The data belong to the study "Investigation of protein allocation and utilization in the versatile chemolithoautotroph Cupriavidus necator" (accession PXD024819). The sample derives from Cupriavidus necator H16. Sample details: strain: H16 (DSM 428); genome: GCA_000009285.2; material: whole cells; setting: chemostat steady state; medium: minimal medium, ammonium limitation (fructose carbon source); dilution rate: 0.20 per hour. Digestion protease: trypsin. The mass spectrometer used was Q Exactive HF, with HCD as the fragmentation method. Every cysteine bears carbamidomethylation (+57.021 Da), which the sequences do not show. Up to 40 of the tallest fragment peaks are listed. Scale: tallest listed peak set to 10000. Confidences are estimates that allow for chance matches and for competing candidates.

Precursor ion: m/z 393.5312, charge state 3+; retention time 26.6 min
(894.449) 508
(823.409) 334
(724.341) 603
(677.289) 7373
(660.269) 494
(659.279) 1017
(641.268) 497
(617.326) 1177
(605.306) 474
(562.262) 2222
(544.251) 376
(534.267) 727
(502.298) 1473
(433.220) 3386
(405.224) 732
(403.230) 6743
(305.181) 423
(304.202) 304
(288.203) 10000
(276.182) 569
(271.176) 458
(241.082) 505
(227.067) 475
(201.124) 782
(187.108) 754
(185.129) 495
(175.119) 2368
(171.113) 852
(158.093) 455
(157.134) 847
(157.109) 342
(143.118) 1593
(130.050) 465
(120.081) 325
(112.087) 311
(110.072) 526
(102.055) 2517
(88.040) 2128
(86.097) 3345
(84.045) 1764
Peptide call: RFEEDVDIR
Assignment confidence: confident
Formula: C50H79N15O18; Theoretical neutral mass: 1177.5728 Da; Mass error: -0.8 ppm; Intensity explained: 83%; Bonds covered: 6 of 8; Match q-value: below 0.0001; Protein: Transcription termination/antitermination protein NusA (nusA, Q0K9B8); Protein's organism: Cupriavidus necator; Residues the ladder does not order: R1-E3
Interpreted peaks:
(894.449) 508 <unassigned>
(823.409) 334 <unassigned>
(724.341) 603 <unassigned>
(677.289) 7373 <b5>
(660.269) 494 <b5-NH3>
(659.279) 1017 <b5-H2O>
(641.268) 497 <unassigned>
(617.326) 1177 <y5>
(605.306) 474 <unassigned>
(562.262) 2222 <b4>
(544.251) 376 <b4-H2O>
(534.267) 727 <a4>
(502.298) 1473 <y4>
(433.220) 3386 <b3>
(405.224) 732 <a3>
(403.230) 6743 <y3>
(305.181) 423 <unassigned>
(304.202) 304 <unassigned>
(288.203) 10000 <y2>
(276.182) 569 <a2>
(271.176) 458 <y2-NH3>
(241.082) 505 <unassigned>
(227.067) 475 <unassigned>
(201.124) 782 <unassigned>
(187.108) 754 <unassigned>
(185.129) 495 <unassigned>
(175.119) 2368 <y1>
(171.113) 852 <unassigned>
(158.093) 455 <y1-NH3>
(157.134) 847 <unassigned>
(157.109) 342 <y1-H2O>
(143.118) 1593 <unassigned>
(130.050) 465 <unassigned>
(120.081) 325 <immonium F>
(112.087) 311 <immonium R-NH3>
(110.072) 526 <unassigned>
(102.055) 2517 <immonium E>
(88.040) 2128 <immonium D>
(86.097) 3345 <immonium L/I>
(84.045) 1764 <immonium E-H2O>